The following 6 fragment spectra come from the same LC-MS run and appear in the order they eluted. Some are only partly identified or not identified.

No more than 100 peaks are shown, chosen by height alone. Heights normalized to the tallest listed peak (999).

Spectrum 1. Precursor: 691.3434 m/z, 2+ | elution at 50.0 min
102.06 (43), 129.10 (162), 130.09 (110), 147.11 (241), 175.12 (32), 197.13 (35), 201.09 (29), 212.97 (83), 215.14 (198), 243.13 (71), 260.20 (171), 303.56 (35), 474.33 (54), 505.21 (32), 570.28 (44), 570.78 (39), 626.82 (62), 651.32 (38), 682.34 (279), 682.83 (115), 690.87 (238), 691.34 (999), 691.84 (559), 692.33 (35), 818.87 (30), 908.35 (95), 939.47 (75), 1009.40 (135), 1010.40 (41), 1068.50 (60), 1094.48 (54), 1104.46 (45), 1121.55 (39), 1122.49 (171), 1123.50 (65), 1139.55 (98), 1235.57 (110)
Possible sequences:
- ELAEAQEDTILK, carrying a sodium ion in place of a proton (+21.982 Da) at an undetermined site [0.90]
What each peak is: 102.06 (a1); 129.10 (y1-H2O); 130.09 (y1-NH3); 147.11 (y1); 201.09 (internal-AE); 215.14 (a2); 243.13 (b2); 260.20 (y2); 474.33 (y4); 570.28 (y10²⁺); 570.78 (y10²⁺ iso1); 626.82 (y11²⁺); 682.34 (precursor-H2O²⁺); 682.83 (precursor-H2O²⁺ iso1); 691.34 (precursor²⁺); 691.84 (precursor²⁺ iso1); 908.35 (b8); 939.47 (y8); 1009.40 (b9); 1068.50 (y9); 1104.46 (b10-H2O); 1121.55 (y10-H2O); 1122.49 (b10); 1123.50 (b10 iso1); 1139.55 (y10); 1235.57 (b11)

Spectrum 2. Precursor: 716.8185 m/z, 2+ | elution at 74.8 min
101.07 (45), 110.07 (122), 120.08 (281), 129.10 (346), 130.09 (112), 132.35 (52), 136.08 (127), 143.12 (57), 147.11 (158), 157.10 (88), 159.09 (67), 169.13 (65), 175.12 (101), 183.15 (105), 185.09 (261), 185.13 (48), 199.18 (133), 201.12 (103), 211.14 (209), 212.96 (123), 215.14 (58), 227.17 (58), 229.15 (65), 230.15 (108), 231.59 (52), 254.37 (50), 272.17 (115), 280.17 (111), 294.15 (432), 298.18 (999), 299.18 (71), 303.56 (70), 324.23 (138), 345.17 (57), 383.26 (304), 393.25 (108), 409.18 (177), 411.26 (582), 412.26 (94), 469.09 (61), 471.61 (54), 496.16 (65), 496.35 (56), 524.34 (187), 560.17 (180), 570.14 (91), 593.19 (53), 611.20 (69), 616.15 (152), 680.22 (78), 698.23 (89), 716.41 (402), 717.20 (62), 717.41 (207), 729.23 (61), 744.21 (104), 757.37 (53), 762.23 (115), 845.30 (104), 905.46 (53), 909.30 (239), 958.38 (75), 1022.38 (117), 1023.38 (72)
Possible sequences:
- SPLIIFSDC[+47.9847]DM[+15.9949]K [0.90]
Elemental formula: C60H97N13O23S2 | Mass error: -2.6 ppm | Share of listed intensity explained: 71% | Bonds covered: 9 of 11 | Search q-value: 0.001 | From protein: 4-trimethylaminobutyraldehyde dehydrogenase (ALDH9A1, Q2KJH9) | Position in protein: 259-270
What each peak is: 120.08 (Imm-F); 129.10 (y1-H2O); 130.09 (y1-NH3); 147.11 (y1); 157.10 (a2); 183.15 (internal-PL-CO); 185.09 (b2); 199.18 (internal-LI-CO); 211.14 (internal-PL); 227.17 (internal-LI); 230.15 (y2-CH4SO); 280.17 (b3-H2O); 294.15 (y2); 298.18 (b3); 299.18 (b3 iso1); 324.23 (internal-PLI); 345.17 (y3-CH4SO); 383.26 (a4); 393.25 (b4-H2O); 409.18 (y3); 411.26 (b4); 412.26 (b4 iso1); 469.09 (internal-SDC[+47.9847]D); 496.35 (a5); 524.34 (b5); 560.17 (y4); 611.20 (y5-CH4SO); 698.23 (y6-CH4SO); 744.21 (y6-H2O); 762.23 (y6); 845.30 (y7-CH4SO); 909.30 (y7); 958.38 (y8-CH4SO); 1022.38 (y8); 1023.38 (y8 iso1)

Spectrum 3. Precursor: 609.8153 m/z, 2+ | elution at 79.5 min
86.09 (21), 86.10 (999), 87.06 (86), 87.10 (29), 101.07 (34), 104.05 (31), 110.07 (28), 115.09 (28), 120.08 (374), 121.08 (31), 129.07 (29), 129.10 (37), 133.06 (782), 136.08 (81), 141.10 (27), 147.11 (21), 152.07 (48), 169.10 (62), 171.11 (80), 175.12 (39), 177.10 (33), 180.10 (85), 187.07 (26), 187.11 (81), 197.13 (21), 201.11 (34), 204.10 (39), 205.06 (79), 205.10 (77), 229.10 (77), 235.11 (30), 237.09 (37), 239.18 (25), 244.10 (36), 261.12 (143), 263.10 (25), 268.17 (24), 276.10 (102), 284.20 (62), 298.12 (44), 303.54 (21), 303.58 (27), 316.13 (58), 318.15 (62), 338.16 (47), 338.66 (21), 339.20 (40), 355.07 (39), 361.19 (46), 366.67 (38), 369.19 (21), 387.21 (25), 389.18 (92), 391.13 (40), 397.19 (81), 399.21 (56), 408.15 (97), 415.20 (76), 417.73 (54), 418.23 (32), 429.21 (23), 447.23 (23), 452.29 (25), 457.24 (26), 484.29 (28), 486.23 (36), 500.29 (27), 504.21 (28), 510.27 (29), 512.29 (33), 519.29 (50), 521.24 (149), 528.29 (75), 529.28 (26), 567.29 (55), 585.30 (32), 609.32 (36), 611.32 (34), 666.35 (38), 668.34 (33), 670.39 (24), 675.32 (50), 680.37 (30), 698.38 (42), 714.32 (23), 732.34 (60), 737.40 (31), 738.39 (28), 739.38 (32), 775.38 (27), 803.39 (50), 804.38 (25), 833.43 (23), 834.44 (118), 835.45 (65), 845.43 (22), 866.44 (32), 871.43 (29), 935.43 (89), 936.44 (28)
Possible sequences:
- LGIPMSVLM[+15.9949]GAN [0.99]
Elemental formula: C52H91N13O16S2 | Mass error: +1.0 ppm | Share of listed intensity explained: 62% | Bonds covered: 8 of 11 | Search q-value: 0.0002 | From protein: Glycerol-3-phosphate dehydrogenase [NAD(+)], cytoplasmic (GPD1, Q5EA88) | Position in protein: 140-151 | Termini: one end was not made by the enzyme
What each peak is: 86.10 (Imm-L/I); 87.06 (Imm-N); 87.10 (Imm-L/I iso1); 101.07 (internal-GA-CO); 104.05 (Imm-M); 129.07 (internal-GA); 133.06 (y1); 169.10 (internal-SV-H2O); 171.11 (b2); 187.07 (y2-NH3); 187.11 (internal-SV); 201.11 (internal-PM-CO); 204.10 (y2); 205.06 (internal-M[+15.9949]G); 229.10 (internal-PM); 244.10 (y3-NH3); 261.12 (y3); 268.17 (internal-GIP); 276.10 (internal-M[+15.9949]GA); 284.20 (b3); 298.12 (internal-PMS-H2O); 316.13 (internal-PMS); 318.15 (internal-MSV); 389.18 (internal-LM[+15.9949]GA); 391.13 (y4-NH3); 399.21 (internal-GIPM); 408.15 (y4); 415.20 (internal-PMSV); 429.21 (internal-IPMS); 447.23 (internal-SVLM[+15.9949]); 457.24 (y5-CH4SO); 484.29 (a5); 504.21 (y5-NH3); 512.29 (b5); 521.24 (y5); 528.29 (internal-PMSVL); 670.39 (a7); 675.32 (internal-PMSVLM[+15.9949]); 680.37 (b7-H2O); 698.38 (b7); 871.43 (y9-CH4SO); 935.43 (y9); 936.44 (y9 iso1)

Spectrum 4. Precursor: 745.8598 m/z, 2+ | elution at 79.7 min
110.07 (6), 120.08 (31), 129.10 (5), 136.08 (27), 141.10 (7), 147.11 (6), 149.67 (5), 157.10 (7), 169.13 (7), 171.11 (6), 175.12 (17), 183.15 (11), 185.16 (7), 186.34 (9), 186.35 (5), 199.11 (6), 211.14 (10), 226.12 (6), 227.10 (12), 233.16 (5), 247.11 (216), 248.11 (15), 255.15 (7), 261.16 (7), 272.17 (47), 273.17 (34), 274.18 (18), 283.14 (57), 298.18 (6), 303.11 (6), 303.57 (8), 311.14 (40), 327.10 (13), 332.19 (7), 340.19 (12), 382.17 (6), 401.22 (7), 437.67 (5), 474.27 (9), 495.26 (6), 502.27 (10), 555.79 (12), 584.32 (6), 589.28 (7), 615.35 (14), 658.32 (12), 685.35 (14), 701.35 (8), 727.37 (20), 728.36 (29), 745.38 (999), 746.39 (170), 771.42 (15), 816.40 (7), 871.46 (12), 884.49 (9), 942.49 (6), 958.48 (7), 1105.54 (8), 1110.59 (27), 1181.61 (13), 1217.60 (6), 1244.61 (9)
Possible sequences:
- TPVGFIGVGNMGNPM [0.70]
What each peak is: 120.08 (Imm-F); 171.11 (a2); 199.11 (b2); 247.11 (y2); 248.11 (y2 iso1); 298.18 (b3); 303.11 (internal-GNM); 401.22 (internal-PVGF); 502.27 (b5); 615.35 (b6); 942.49 (b10); 1244.61 (b13)

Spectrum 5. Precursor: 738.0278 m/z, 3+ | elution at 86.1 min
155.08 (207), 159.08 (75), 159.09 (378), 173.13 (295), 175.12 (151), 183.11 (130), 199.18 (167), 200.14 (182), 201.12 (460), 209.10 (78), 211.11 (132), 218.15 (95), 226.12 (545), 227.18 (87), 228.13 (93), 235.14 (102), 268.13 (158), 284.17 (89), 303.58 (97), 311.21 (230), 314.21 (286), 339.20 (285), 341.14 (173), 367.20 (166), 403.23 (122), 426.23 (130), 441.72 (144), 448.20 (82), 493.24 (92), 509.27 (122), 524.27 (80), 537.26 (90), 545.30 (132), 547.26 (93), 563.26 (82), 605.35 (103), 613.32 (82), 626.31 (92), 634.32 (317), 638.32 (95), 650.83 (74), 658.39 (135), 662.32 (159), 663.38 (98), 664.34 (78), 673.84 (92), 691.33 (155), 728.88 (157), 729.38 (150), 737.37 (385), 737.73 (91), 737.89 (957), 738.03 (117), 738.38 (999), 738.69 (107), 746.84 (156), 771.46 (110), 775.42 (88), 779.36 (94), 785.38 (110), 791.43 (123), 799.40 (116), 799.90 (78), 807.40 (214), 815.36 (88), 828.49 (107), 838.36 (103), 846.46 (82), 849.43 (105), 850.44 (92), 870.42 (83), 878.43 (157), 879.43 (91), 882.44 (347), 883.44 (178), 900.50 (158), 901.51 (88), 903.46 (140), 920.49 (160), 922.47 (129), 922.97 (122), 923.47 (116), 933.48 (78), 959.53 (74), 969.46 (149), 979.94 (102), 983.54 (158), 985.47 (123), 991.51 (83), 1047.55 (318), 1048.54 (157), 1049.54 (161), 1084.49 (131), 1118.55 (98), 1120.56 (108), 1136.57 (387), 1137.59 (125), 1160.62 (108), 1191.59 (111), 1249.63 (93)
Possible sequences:
- YFH[+15.9949]VVIAGPQDSPFEGGTFK [0.35]
What each peak is: 441.72 (y8²⁺); 509.27 (y5); 563.26 (b4); 613.32 (b11-H2O²⁺); 638.32 (y6); 662.32 (b5); 775.42 (b6); 779.36 (b14-NH3²⁺); 785.38 (y7); 846.46 (b7); 882.44 (y8); 883.44 (y8 iso1); 903.46 (b8); 969.46 (y9); 1084.49 (y10)

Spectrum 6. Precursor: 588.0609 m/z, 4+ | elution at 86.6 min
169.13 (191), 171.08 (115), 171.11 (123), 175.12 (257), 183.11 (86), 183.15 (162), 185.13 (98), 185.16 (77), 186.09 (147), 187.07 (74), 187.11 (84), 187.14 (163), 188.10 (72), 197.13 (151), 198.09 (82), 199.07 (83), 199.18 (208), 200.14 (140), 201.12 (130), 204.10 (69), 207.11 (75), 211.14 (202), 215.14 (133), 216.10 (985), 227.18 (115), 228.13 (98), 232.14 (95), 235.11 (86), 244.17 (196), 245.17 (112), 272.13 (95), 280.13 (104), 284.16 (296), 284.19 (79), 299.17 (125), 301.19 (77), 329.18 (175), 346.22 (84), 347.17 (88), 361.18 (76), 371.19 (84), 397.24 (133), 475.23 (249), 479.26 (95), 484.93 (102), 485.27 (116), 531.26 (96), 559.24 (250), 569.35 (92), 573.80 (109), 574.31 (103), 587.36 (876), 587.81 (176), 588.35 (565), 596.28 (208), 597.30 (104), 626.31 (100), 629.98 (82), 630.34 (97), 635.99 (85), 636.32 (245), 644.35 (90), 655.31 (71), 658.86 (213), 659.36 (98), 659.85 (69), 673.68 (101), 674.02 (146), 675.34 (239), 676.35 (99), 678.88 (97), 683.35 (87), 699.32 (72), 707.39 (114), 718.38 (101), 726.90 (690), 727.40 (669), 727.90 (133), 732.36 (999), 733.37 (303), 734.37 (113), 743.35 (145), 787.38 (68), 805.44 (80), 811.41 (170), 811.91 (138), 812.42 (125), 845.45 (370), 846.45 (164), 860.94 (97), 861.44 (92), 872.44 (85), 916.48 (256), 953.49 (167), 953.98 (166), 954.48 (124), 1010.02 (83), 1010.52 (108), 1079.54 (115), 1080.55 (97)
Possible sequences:
- TNILGQVGHGYKYAIGSLNEGR as its M+2 isotope [0.99]
Elemental formula: C103H163N31O32 | Share of listed intensity explained: 38% | Bonds covered: 14 of 21 | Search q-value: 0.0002 | From protein: Short/branched chain specific acyl-CoA dehydrogenase, mitochondrial (ACADSB, Q5EAD4) | Position in protein: 273-294
What each peak is: 175.12 (y1); 188.10 (a2); 198.09 (b2-H2O); 199.07 (b2-NH3); 216.10 (b2); 232.14 (y2); 299.17 (internal-LGQ); 301.19 (a3); 329.18 (b3); 361.18 (y3); 475.23 (y4); 635.99 (y18³⁺); 673.68 (y19³⁺); 674.02 (y19³⁺ iso1); 675.34 (y6); 676.35 (y6 iso1); 732.36 (y7); 733.37 (y7 iso1); 734.37 (y7 iso2); 811.41 (y15²⁺); 811.91 (y15²⁺ iso1); 845.45 (y8); 846.45 (y8 iso1); 860.94 (y16²⁺); 861.44 (y16²⁺ iso1); 916.48 (y9); 953.49 (y18²⁺); 953.98 (y18²⁺ iso1); 954.48 (y18²⁺ iso2); 1010.02 (y19²⁺); 1010.52 (y19²⁺ iso1); 1079.54 (y10)

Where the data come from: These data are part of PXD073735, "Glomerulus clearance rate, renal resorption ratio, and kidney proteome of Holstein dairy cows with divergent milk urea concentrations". The sample originates from Bos taurus. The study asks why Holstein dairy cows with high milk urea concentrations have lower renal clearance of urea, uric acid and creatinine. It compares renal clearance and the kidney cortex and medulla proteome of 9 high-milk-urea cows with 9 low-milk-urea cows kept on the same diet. Sample details: strain: German Holstein; material: kidney cortex and medulla; medium: total mixed ration, 15% crude protein. Cleaved with trypsin. These spectra were measured on Q Exactive HF.